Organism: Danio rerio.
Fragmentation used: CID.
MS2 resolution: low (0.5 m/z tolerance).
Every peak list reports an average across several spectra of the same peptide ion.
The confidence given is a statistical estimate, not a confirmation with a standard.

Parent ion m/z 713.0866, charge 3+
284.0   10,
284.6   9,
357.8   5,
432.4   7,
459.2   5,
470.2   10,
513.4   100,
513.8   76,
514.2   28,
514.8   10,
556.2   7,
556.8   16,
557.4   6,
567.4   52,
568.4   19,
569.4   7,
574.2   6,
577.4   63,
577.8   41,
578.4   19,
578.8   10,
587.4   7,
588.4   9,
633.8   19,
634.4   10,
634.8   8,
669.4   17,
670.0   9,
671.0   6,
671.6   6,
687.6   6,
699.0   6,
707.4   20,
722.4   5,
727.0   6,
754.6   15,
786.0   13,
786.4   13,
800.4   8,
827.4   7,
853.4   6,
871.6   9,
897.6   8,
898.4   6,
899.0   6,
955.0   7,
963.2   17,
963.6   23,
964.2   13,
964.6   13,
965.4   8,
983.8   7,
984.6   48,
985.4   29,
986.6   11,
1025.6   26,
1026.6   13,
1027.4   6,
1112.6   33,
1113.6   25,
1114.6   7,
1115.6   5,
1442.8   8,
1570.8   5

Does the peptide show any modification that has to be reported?
No, none to report.

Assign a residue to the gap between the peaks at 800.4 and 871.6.
That is a gap of 71.2, so it matches alanine (A) (residue mass 71.0).

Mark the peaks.
y4+ = 470.2, y5+ = 567.4, y6++ = 357.8, y7+ = 827.4, y9+ = 1025.6, y9++ = 513.4, y10++ = 577.4, y11++ = 633.8, y16++ = 897.6, y17++ = 963.2, b4+ = 459.2, b5+ = 574.2, b7+ = 800.4, b8+ = 871.6, b9+ = 984.6, b10+ = 1112.6, b10++ = 556.8, b14+ = 1570.8, b14++ = 786.4, b5-H2O+ = 556.2, b8-H2O+ = 853.4, y12++ or b6-H2O+ = 669.4, parent-H2O+++ = 707.4, y5+ iso1 = 568.4, b9+ iso1 = 985.4, y9+ iso1 = 1026.6, b10+ iso1 = 1113.6

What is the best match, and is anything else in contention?
VLMDDLIALKPTIFPVVPR
P(correct): 99%

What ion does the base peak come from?
m/z 513.4 = y9++; the last 9 residues (PTIFPVVPR), charge 2+.

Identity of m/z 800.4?
That's b7+ at m/z 800.4, in other words the first 7 residues (VLMDDLI), charge 1+.

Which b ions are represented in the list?
b4, b5, b7, b8, b9, b10 and b14.

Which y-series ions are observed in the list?
y4, y5, y6, y7, y9, y10, y11, y16 and y17.